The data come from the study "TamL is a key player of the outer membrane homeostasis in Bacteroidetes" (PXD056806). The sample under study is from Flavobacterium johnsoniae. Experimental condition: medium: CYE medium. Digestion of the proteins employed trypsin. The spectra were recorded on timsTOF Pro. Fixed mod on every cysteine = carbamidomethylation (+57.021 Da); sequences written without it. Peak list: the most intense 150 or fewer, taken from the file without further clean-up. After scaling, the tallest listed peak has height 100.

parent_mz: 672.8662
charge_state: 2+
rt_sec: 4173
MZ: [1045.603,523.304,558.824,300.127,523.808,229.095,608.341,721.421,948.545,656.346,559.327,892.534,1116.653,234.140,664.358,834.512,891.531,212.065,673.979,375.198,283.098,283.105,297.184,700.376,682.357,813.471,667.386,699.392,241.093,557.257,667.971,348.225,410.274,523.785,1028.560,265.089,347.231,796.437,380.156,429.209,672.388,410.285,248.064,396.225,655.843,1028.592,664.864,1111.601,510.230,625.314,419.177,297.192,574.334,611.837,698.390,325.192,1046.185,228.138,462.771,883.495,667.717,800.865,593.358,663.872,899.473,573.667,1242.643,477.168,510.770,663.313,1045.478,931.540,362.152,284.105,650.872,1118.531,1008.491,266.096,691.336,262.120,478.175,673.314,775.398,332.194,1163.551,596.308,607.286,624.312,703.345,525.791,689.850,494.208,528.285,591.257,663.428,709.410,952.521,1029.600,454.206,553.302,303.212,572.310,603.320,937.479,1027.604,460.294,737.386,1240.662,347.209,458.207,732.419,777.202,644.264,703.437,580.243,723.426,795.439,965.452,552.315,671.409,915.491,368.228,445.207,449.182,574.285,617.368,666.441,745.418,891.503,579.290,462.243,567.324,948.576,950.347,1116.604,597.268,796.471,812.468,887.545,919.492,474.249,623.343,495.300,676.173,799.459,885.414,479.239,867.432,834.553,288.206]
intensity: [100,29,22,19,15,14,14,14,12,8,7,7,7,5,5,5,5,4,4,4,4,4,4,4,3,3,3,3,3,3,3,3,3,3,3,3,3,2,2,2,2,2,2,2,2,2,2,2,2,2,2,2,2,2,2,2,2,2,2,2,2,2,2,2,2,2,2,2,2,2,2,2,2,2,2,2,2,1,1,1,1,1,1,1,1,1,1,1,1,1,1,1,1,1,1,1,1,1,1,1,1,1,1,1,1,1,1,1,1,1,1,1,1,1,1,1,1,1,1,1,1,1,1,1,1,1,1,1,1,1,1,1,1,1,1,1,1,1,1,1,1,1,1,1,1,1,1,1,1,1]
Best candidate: NNAPGGIINFISK
Confidence: 99%
Modifications: none
Elemental formula: C60H97N17O18
Error: -1.4 ppm
Share of listed intensity explained: 59%
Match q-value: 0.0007
Residues whose order the peaks leave open: N9-F10, S12-K13
Marked peaks:
- y3 +ISK, 347.23
- y5 +NF, 608.34
- y6 +I, 721.42
- y7 +I, 834.51
- y8 +G, 891.53
- y9 +G, 948.55
- y10 +P, 1045.60
- y10++, 523.30
- y11 +A, 1116.65
- y11++, 558.82
- b2 +NN, 229.10
- b3 +A, 300.13
- b5 +PG, 454.21
- b7 +GI, 624.31
- b8 +I, 737.39
- b11 +NFI, 1111.60
- y9-NH3, 931.54
- y10-H2O, 1027.60
- y10-NH3, 1028.59
- b2-NH3, 212.07
- b3-NH3, 283.11
- b4-NH3, 380.16
- b6-NH3, 494.21
- b7-NH3, 607.29
- p-H2O++, 663.87
- p-NH3++, 664.36
- NF internal, 262.12
- PGGIIN internal, 552.32
- b3-NH3 13C, 284.11
- y10++ 13C, 523.81
- y11++ 13C, 559.33
- p-NH3++ 13C, 664.86
- y10-NH3 13C, 1029.60